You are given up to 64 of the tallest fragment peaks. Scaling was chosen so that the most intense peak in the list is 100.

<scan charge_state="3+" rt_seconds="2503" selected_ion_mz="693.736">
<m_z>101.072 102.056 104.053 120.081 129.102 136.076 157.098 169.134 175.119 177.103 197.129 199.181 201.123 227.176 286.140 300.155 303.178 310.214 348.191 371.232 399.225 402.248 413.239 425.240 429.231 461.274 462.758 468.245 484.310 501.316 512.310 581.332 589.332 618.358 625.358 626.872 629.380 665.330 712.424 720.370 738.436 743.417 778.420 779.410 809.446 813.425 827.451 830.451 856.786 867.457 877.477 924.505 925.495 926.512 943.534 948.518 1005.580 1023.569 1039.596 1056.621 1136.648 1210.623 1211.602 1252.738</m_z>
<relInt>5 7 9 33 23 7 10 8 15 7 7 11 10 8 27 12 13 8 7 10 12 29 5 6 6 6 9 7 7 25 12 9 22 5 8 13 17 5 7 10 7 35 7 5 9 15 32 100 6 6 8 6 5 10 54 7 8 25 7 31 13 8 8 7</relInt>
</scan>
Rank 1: VGEILSLDPVLISNQVVQR
Confidence: very high
Mods: none; Chemical formula: C92H159N25O29; Share of listed intensity explained: 74%; Cleavages seen: 16 of 18; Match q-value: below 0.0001; Species: Methanococcus maripaludis; Measured neutral mass: 2078.186 Da
Fragment ions:
imm Q: 101.072
imm E: 102.056
a2: 129.102
b2: 157.098
PV-28 internal: 169.134
y1: 175.119
PV internal: 197.129
LS internal: 201.123
b3: 286.140
GEI internal: 300.155
y2: 303.178
PVL internal: 310.214
a4: 371.232
b4: 399.225
y3: 402.248
GEIL internal: 413.239
LDPV internal: 425.240
a5: 484.310
y4: 501.316
b5: 512.310
b6-18: 581.332
y11-17^2: 618.358
y11^2: 626.872
y5: 629.380
b7: 712.424
y6: 743.417
b8-18: 809.446
y7-17: 813.425
b8: 827.451
y7: 830.451
b9: 924.505
y8-17: 926.512
y8: 943.534
b10: 1023.569
y9-17: 1039.596
y9: 1056.621
b11: 1136.648
y11: 1252.738
Likely interfering peptide: ILEDHGIVAFDFMGAIGSGK (3+, m/z 693.02): b2 227.176, y4 348.191, y5 461.274, y7 589.332, b6 665.330, y8 720.370, b8 877.477, b9 948.518

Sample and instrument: The study covers Nitratidesulfovibrio vulgaris str. Hildenborough and Methanococcus maripaludis S2. Sample details: treatment: monoculture; material: whole cells; medium: CCMA medium, anaerobic, 37 °C; time: stationary phase. Proteolytic enzyme: trypsin. How were the spectra acquired? On Orbitrap Exploris 480, using HCD.